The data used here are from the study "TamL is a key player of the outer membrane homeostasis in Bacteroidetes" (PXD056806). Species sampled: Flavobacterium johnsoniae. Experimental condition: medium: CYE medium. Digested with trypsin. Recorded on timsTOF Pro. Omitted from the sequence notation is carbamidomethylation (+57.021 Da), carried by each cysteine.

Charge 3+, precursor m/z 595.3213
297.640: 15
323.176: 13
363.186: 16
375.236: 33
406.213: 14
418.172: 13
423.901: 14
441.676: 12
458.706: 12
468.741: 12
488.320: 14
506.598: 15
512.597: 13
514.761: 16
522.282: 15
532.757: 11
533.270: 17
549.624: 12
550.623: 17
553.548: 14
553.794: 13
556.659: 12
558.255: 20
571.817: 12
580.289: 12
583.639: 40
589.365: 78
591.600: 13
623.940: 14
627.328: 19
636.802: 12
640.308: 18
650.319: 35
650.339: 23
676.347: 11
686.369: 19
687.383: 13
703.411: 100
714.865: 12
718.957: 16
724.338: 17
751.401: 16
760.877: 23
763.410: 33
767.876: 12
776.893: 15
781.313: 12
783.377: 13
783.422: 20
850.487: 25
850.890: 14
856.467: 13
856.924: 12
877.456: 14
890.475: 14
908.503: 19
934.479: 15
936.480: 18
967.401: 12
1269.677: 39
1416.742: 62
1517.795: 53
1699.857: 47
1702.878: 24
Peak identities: {"375.24": "y3", "488.32": "y4", "589.37": "y5", "703.41": "y6", "850.49": "y7", "650.32": "b7", "763.41": "b8", "877.46": "b9", "934.48": "b10", "890.48": "y8-NH3", "532.76": "b11-NH3++", "640.31": "b13-NH3++"}
Top hit: VIEHGGGINGFNTIISR (confident, 99%)
Monoisotopic mass: 1782.9377 Da | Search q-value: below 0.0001 | Taxon: Flavobacterium johnsoniae